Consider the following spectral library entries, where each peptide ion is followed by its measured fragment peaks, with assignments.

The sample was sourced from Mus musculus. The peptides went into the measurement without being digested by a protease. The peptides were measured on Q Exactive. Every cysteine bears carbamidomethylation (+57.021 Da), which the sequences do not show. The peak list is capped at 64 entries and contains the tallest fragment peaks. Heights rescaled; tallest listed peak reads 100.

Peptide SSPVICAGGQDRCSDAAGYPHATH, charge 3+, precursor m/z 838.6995
110.071	7	imm(H)
129.102	5	?
147.076	6	a2
156.076	11	y1
169.133	33	int(PV-CO)
175.071	5	b2
197.128	32	int(PV)
235.118	8	int(PH)
254.112	11	b3-H2O
257.123	8	y2
272.123	7	b3
310.212	9	int(PVI)
328.161	7	y3
343.196	9	a4
353.181	5	b4-H2O
371.191	17	b4
407.202	5	int(PHAT)
516.256	13	?
544.260	4	y5-H2O
562.271	32	y5
722.299	5	?
782.354	9	y7
853.388	6	y8
924.427	10	y9
947.364	6	?
1006.916	4	?
1015.911	6	y19^2
1072.453	7	?
1107.391	5	?
1220.467	5	?
1234.491	4	?
1416.594	8	?
1469.542	11	?
1543.636	7	?
1582.623	4	?
1615.678	5	?
1703.656	6	?
1715.720	6	b17-NH3
1742.724	8	y16
1774.685	6	?
1781.713	4	?
1799.742	42	y17
1816.752	5	?
1870.785	36	y18
1875.739	9	?
1887.768	5	?
1969.809	6	?
1987.817	7	?
2012.792	15	y19-H2O
2030.814	77	y19
2083.888	4	?
2090.888	4	?
2118.877	6	?
2125.899	8	y20-H2O
2143.898	77	y20
2143.920	4	?
2184.941	5	?
2242.962	17	y21
2253.953	4	?
2280.933	6	?
2313.911	5	?
2322.018	4	y22-H2O
2340.017	100	y22
2837.113	16	?
Conf.: 99%